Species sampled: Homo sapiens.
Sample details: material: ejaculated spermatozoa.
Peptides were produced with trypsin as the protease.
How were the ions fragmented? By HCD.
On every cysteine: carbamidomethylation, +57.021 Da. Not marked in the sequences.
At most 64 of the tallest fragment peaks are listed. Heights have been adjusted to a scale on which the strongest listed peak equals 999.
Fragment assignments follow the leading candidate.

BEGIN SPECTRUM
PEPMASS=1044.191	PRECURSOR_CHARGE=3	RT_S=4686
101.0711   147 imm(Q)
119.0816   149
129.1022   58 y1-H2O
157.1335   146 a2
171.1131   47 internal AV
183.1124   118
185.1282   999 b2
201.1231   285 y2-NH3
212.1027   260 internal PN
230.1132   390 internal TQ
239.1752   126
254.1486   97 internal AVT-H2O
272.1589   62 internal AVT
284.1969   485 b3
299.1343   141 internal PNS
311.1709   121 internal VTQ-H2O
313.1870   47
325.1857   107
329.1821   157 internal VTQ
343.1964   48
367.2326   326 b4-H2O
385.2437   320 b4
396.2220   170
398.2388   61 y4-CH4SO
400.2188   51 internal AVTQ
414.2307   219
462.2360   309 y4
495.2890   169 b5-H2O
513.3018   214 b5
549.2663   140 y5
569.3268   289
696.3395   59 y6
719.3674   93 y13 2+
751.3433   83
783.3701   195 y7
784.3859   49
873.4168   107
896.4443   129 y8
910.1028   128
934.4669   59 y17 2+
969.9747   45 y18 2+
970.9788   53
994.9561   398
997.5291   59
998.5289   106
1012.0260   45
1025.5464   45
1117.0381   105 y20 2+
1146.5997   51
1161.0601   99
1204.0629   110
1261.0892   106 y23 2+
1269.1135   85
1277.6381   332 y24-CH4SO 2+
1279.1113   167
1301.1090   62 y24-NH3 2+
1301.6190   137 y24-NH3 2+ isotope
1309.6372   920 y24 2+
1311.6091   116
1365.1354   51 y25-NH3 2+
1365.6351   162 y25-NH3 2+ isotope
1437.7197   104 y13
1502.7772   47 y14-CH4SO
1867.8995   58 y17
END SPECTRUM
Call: LAVTQPNSSFFAGMLEGELNKLSFSPM(ox)AK
Match probability: 99%
Modified residues: oxidation on M27
Formula: C140H220N34O43S2
Intensity explained: 72%
From protein: Fibronectin type III domain-containing protein 8 (FNDC8, Q8TC99)
Residues: 100-128
Species: Homo sapiens
Observed mass: 3129.551 Da
Order not shown by the fragments: L1-A2, N7-S9, G13-E16, G17-K21, P26-K29